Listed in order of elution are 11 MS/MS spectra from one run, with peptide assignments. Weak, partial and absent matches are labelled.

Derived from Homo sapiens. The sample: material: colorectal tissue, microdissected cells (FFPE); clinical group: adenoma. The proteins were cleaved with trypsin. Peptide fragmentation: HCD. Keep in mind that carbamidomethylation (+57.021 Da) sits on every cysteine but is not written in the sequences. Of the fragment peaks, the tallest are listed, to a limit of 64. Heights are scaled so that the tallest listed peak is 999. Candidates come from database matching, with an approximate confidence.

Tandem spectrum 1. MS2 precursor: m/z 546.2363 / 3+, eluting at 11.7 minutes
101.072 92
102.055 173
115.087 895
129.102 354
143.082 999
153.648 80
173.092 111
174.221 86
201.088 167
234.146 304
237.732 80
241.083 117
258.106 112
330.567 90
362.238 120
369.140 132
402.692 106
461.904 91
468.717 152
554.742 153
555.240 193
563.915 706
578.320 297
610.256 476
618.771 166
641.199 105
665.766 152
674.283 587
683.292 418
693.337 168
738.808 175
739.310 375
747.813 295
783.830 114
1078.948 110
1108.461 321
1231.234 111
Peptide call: AAEEQGDDQDSEKSK
Confidence: very strong
Molecular formula: C63H101N19O32
Error: +0.7 ppm
Marked peaks: imm. Q = 101.072, imm. E = 102.055, a2 = 115.087, y1-H2O = 129.102, b2 = 143.082, internal AE-CO = 173.092, internal AE = 201.088, y2 = 234.146, internal EQ = 258.106, y3 = 362.238, y7-NH3++ = 402.692, y8++ = 468.717, y10++ = 554.742, y10++ iso1 = 555.240, y5 = 578.320, y11-NH3++ = 610.256, y11++ = 618.771, y12-H2O++ = 674.283, y12++ = 683.292, y6 = 693.337, y13-H2O++ = 738.808, y13-NH3++ = 739.310, y13++ = 747.813, y10 = 1108.461

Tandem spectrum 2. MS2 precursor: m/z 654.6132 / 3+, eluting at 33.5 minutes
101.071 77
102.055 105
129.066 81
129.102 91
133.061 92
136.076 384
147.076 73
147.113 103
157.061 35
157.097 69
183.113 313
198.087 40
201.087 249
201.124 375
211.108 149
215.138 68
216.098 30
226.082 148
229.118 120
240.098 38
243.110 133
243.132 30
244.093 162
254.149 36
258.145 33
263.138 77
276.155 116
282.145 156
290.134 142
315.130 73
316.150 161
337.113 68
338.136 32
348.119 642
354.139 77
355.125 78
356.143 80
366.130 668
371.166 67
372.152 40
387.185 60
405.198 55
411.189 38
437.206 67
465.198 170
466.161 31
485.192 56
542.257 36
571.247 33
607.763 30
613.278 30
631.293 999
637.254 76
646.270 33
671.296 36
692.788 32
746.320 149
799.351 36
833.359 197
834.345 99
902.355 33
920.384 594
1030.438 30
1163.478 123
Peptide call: EVAENQQN(deam)QSSDPEEEK
Confidence: strong
Other contenders: EVAENQQNQ(deam)SSDPEEEK - very weak
Molecular formula: C77H120N22O38
Error: +2.2 ppm
Marked peaks under the best match: imm. Q = 101.071, a1 = 102.055, y1-H2O = 129.102, y1 = 147.113, internal QS-H2O = 198.087, internal AE = 201.087, a2 = 201.124, b2-H2O = 211.108, internal QS = 216.098, internal EN-H2O = 226.082, b2 = 229.118, internal NQ = 243.110, internal EN = 244.093, y2-H2O = 258.145, y2 = 276.155, b3-H2O = 282.145, internal AEN = 315.130, y5++ = 316.150, internal PEE-H2O = 338.136, internal ENQ-H2O = 354.139, internal PEE = 356.143, internal NQQ = 371.166, internal ENQ = 372.152, y3-H2O = 387.185, y3 = 405.198, b4-H2O = 411.189, y5-H2O = 613.278, y5 = 631.293, y11++ = 646.270, b6 = 671.296, y6 = 746.320, b7 = 799.351, y7 = 833.359, y8 = 920.384, y9-H2O = 1030.438, y10 = 1163.478

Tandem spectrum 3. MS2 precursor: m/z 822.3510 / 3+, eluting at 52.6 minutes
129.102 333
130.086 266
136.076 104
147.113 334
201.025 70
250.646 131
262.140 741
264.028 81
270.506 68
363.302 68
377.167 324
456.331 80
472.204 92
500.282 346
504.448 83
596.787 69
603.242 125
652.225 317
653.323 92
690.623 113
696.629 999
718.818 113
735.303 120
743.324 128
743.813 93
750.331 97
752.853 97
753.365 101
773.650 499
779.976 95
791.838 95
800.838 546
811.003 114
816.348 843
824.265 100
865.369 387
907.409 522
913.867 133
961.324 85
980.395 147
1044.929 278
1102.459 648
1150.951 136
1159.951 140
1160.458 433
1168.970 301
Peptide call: VYDTRDDDRTPGLHGDCDDDK
Confidence: strong
Molecular formula: C98H149N31O42S
Error: +4.6 ppm
Marked peaks: y1-H2O = 129.102, y1-NH3 = 130.086, imm. Y = 136.076, y1 = 147.113, y2 = 262.140, y3 = 377.167, y5 = 652.225, y18+++ = 696.629, y13++ = 743.324, b13++ = 752.853, y14-H2O++ = 791.838, y14++ = 800.838, p-H2O+++ = 816.348, y7 = 824.265, b7 = 865.369, b16++ = 907.409, y8 = 961.324, b8 = 980.395, b18++ = 1044.929, b19++ = 1102.459, b20-H2O++ = 1150.951, b20++ = 1159.951

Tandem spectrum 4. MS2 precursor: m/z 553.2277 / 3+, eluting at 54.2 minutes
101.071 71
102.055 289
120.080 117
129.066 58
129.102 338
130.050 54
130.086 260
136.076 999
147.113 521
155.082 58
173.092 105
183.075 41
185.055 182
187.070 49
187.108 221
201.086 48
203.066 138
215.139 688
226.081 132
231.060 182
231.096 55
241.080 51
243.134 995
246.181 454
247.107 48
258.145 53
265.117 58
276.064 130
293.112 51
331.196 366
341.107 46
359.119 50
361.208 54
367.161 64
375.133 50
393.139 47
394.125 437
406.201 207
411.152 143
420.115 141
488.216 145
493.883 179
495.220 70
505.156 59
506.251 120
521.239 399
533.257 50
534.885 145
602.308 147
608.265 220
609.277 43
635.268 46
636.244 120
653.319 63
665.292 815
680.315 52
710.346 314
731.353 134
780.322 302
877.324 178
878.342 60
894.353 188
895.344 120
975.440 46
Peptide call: IEYNDQN(deam)DGSCDVK
Confidence: moderate
Other contenders: IEYNDQ(deam)NDGSCDVK - very weak; IEYN(deam)DQNDGSCDVK - very weak
Marked peaks under the best match: imm. Q = 101.071, imm. E = 102.055, y1-H2O = 129.102, y1-NH3 = 130.086, imm. Y = 136.076, y1 = 147.113, internal N(deam)D-CO = 203.066, a2 = 215.139, internal N(deam)D = 231.060, b2 = 243.134, y2 = 246.181, internal EY-CO = 265.117, internal CD = 276.064, internal EY = 293.112, internal DQN(deam) = 359.119, y3 = 361.208, internal CDV = 375.133, internal YND = 393.139, b3 = 406.201, internal DGSC = 420.115, y4 = 521.239, y5 = 608.265, b5 = 635.268, y6 = 665.292, y7 = 780.322, y8 = 895.344

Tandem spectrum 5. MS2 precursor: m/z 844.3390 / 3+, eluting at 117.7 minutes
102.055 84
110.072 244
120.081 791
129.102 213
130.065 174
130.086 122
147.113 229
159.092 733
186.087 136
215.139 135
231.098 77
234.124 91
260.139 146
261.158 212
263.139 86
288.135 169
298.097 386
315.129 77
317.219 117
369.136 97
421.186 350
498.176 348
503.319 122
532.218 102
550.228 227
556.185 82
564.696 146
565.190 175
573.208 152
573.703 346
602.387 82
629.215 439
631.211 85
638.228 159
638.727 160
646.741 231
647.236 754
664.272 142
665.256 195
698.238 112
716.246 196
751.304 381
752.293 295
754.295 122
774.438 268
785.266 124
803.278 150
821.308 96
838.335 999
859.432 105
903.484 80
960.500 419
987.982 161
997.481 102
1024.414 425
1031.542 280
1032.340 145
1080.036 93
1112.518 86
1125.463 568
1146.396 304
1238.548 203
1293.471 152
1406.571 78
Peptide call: HCAEMSSNN(deam)NFLTWSSNECNK
Confidence: moderate
Other contenders: HCAEMSSN(deam)NNFLTWSSNECNK - very weak
Marked peaks under the best match: imm. E = 102.055, imm. H = 110.072, imm. F = 120.081, y1-H2O = 129.102, y1-NH3 = 130.086, y1 = 147.113, imm. W = 159.092, internal LT = 215.139, internal TW-CO = 260.139, y2 = 261.158, internal TW = 288.135, b2 = 298.097, b3 = 369.136, y3 = 421.186, b4 = 498.176, y4-H2O = 532.218, y4 = 550.228, b10-H2O++ = 564.696, b10-NH3++ = 565.190, b10++ = 573.703, b5 = 629.215, b11-H2O++ = 638.228, b11-NH3++ = 638.727, b11++ = 647.236, y5 = 664.272, b6-H2O = 698.238, b6 = 716.246, y6 = 751.304, b13++ = 754.295, b7-H2O = 785.266, b7 = 803.278, y7-NH3 = 821.308, y7 = 838.335, y8 = 1024.414, b9 = 1032.340, y9 = 1125.463, b10 = 1146.396, y10 = 1238.548, b11 = 1293.471

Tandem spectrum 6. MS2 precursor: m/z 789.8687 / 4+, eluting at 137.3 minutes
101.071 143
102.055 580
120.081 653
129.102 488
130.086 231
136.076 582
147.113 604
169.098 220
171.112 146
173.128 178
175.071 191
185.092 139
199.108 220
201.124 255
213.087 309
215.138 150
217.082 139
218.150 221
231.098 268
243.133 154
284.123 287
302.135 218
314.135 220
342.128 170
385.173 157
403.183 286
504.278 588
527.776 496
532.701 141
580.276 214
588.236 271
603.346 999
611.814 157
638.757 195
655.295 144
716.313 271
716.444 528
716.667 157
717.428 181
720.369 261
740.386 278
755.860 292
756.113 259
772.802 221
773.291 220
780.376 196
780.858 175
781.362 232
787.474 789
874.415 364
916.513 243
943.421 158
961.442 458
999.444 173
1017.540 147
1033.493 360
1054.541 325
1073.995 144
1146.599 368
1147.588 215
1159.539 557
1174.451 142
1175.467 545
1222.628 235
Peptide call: SSPVRMSESPTPCSGSSFEETEALVNTAAK
Confidence: strong
Molecular formula: C130H210N36O51S2
Error: +2.2 ppm
Marked peaks: imm. E = 102.055, imm. F = 120.081, y1-H2O = 129.102, y1-NH3 = 130.086, y1 = 147.113, internal PT-CO = 171.112, b2 = 175.071, internal SP = 185.092, internal PT = 199.108, y2-NH3 = 201.124, internal ET-H2O = 213.087, internal SE = 217.082, y2 = 218.150, internal ET = 231.098, internal TEA-H2O = 284.123, internal TEA = 302.135, internal ESP = 314.135, y5 = 504.278, b11++ = 580.276, y6 = 603.346, y8 = 787.474, b8 = 874.415, y9 = 916.513, b9-H2O = 943.421, b9 = 961.442, y11 = 1146.599, b11 = 1159.539
Looks chimeric with: YRSEALPTDLPAPSAPDLTEPK (3+, m/z 790.07): b6 = 720.369, b9 = 1033.493, y10 = 1054.541, y12 = 1222.628

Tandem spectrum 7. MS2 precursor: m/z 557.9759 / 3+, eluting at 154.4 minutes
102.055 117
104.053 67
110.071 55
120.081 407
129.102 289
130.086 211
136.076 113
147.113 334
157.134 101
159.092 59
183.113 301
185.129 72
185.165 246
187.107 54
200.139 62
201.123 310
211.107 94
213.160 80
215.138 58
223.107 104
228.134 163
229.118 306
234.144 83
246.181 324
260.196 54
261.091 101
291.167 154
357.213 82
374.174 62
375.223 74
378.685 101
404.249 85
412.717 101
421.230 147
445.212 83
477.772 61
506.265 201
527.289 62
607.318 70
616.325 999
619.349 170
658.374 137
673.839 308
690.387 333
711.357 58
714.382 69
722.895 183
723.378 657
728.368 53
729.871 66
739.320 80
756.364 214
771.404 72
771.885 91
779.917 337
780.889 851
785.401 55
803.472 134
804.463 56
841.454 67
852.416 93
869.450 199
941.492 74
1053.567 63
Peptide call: LNEQRDILALMEVK
Confidence: very strong
Molecular formula: C72H126N20O23S
Error: +2.0 ppm
Marked peaks: imm. E = 102.055, imm. M = 104.053, y1-H2O = 129.102, y1-NH3 = 130.086, y1 = 147.113, a2 = 200.139, b2-NH3 = 211.107, b2 = 228.134, y2 = 246.181, y3-H2O = 357.213, internal LME = 374.174, y3 = 375.223, b6++ = 378.685, internal ALME = 445.212, y4 = 506.265, b9++ = 527.289, y5 = 619.349, y11++ = 658.374, y6 = 690.387, y12-NH3++ = 714.382, y12++ = 722.895, a6 = 728.368, b6 = 756.364, y13-NH3++ = 771.404, y13++ = 779.917, y7 = 803.472, a7 = 841.454, b7-NH3 = 852.416, b7 = 869.450, b9 = 1053.567

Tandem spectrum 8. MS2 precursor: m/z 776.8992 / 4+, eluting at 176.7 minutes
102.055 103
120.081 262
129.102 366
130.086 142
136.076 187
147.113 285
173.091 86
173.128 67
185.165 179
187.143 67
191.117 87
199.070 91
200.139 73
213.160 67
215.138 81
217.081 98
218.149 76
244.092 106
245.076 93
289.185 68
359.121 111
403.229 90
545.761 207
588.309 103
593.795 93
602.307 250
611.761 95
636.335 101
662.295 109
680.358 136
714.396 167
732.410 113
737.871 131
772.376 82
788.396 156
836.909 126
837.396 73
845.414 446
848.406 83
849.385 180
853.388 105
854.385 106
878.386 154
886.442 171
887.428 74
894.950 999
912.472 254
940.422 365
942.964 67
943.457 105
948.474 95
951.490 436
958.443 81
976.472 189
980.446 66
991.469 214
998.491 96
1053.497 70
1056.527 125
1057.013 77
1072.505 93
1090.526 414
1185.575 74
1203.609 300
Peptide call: EAVRYIN(deam)ENLIVNTDELGRDCLINAAK
Confidence: strong
Other contenders: EAVRYINEN(deam)LIVNTDELGRDCLINAAK - very weak
Molecular formula: C132H218N38O46S
Error: +2.2 ppm
Marked peaks under the best match: a1 = 102.055, y1-H2O = 129.102, y1-NH3 = 130.086, imm. Y = 136.076, y1 = 147.113, a2 = 173.091, internal IV-CO = 185.165, internal TD-H2O = 199.070, y2-H2O = 200.139, internal IV = 213.160, internal TD = 217.081, y2 = 218.149, internal EN = 244.092, internal N(deam)E = 245.076, y3 = 289.185, internal N(deam)EN = 359.121, y4 = 403.229, b9++ = 545.761, b10-NH3++ = 593.795, b10++ = 602.307, y12++ = 680.358, b6-H2O = 714.396, b6 = 732.410, y13++ = 737.871, y14++ = 788.396, y15-NH3++ = 836.909, y15++ = 845.414, y8-H2O = 886.442, y8-NH3 = 887.428, y16++ = 894.950, y17-NH3++ = 942.964, a8 = 948.474, y17++ = 951.490, b8 = 976.472, y19-NH3++ = 1056.527, b9-H2O = 1072.505, b9 = 1090.526, b10-H2O = 1185.575, b10 = 1203.609

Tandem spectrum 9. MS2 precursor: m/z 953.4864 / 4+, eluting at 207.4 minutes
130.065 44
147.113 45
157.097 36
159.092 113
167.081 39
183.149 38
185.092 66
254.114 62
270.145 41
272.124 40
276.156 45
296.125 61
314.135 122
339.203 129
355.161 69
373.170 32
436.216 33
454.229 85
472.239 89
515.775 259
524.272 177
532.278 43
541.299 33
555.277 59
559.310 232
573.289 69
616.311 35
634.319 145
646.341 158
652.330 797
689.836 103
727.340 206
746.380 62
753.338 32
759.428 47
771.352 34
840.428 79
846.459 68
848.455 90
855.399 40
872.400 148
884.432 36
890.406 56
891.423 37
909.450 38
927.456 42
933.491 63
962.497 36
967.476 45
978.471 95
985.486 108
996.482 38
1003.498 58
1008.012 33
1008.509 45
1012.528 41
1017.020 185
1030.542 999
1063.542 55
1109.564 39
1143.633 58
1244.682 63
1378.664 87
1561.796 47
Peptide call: PSEPIQPVNTWEISSLPSSTVTSETLPSSLSPSVEK
Confidence: very strong
Molecular formula: C167H268N40O61
Error: +1.7 ppm
Marked peaks: y1 = 147.113, a2 = 157.097, imm. W = 159.092, b2-H2O = 167.081, b2 = 185.092, internal PSS-H2O = 254.114, internal PSS = 272.124, y2 = 276.156, b3-H2O = 296.125, b3 = 314.135, internal PIQ = 339.203, internal PSST = 373.170, internal PSSTV = 472.239, y10++ = 515.775, b5 = 524.272, y5-H2O = 541.299, y5 = 559.310, internal PSSTVT = 573.289, b6-H2O = 634.319, y6 = 646.341, b6 = 652.330, internal PVNTWE = 727.340, y7 = 759.428, y8 = 846.459, b8 = 848.455, y9 = 933.491, b9 = 962.497, y20-H2O++ = 1008.012, y20-NH3++ = 1008.509, y10-H2O = 1012.528, y20++ = 1017.020, y10 = 1030.542, b10 = 1063.542, y11 = 1143.633, y12 = 1244.682, b12 = 1378.664, y15 = 1561.796

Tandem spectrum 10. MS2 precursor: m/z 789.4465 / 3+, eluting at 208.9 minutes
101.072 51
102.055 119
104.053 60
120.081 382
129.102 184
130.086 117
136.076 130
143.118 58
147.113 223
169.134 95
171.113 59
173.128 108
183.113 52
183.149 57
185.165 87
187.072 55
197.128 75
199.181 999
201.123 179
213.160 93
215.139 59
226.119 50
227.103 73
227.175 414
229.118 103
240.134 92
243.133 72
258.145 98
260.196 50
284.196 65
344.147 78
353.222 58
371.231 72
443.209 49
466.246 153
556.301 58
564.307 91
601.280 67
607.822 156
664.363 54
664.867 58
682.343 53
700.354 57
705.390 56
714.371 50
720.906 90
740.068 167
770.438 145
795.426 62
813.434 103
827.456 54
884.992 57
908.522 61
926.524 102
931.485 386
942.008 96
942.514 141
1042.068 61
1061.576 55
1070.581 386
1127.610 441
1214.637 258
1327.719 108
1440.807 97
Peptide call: LLGSLDEVVLLSPVPELRDSSK
Confidence: very strong
Molecular formula: C105H180N26O35
Error: +3.1 ppm
Marked peaks: imm. E = 102.055, y1-H2O = 129.102, y1-NH3 = 130.086, internal LG-CO = 143.118, y1 = 147.113, internal PV-CO = 169.134, internal LG = 171.113, internal SL-CO = 173.128, internal SL-H2O = 183.113, internal VL-CO = 185.165, internal PV = 197.128, a2 = 199.181, internal SL = 201.123, internal VL = 213.160, internal EL-CO = 215.139, internal PE = 227.103, b2 = 227.175, internal LD = 229.118, internal LGS-H2O = 240.134, internal EL = 243.133, internal LGS = 258.145, b3 = 284.196, internal DEV = 344.147, b4-H2O = 353.222, b4 = 371.231, y8++ = 466.246, y10++ = 564.307, y11++ = 607.822, y12++ = 664.363, y12++ iso1 = 664.867, y6 = 705.390, y13++ = 720.906, y14++ = 770.438, b8 = 827.456, b9 = 926.524, y8 = 931.485, y17++ = 942.008, y17++ iso1 = 942.514, y19++ = 1042.068, y20-H2O++ = 1061.576, y20++ = 1070.581, y10 = 1127.610, y11 = 1214.637, y12 = 1327.719, y13 = 1440.807

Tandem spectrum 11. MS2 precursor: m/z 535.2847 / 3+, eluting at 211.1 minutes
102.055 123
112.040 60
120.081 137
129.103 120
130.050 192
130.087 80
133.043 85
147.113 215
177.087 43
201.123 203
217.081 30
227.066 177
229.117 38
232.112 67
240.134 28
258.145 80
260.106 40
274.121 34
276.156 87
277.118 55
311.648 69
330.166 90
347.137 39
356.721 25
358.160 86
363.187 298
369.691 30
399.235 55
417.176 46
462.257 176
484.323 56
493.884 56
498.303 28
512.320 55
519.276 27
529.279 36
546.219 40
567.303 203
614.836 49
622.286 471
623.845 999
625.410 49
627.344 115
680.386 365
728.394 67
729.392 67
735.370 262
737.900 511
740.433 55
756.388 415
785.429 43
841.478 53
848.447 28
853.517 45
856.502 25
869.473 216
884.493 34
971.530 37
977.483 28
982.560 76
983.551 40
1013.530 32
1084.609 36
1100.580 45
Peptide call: (ac)-SDILRELLCVSEK
Confidence: very strong
Molecular formula: C68H118N18O24S
Error: +2.2 ppm
Marked peaks: a1 = 102.055, y1-H2O = 129.103, b1 = 130.050, y1-NH3 = 130.087, imm. C(cam) = 133.043, y1 = 147.113, internal DI-CO = 201.123, a2 = 217.081, b2-H2O = 227.066, internal DI = 229.117, internal CV-CO = 232.112, y2-H2O = 258.145, internal CV = 260.106, internal LC = 274.121, y2 = 276.156, y5++ = 311.648, a3 = 330.166, internal CVS = 347.137, b3 = 358.160, y3 = 363.187, b6-H2O++ = 369.691, internal LRE = 399.235, y4 = 462.257, internal DILR = 498.303, internal ILRE = 512.320, p-H2O+++ = 529.279, y9++ = 567.303, y10-H2O++ = 614.836, y5 = 622.286, y10++ = 623.845, b5 = 627.344, y11++ = 680.386, a6 = 728.394, y12-NH3++ = 729.392, y6 = 735.370, y12++ = 737.900, b6 = 756.388, a7 = 841.478, y7 = 848.447, b7 = 869.473, b8 = 982.560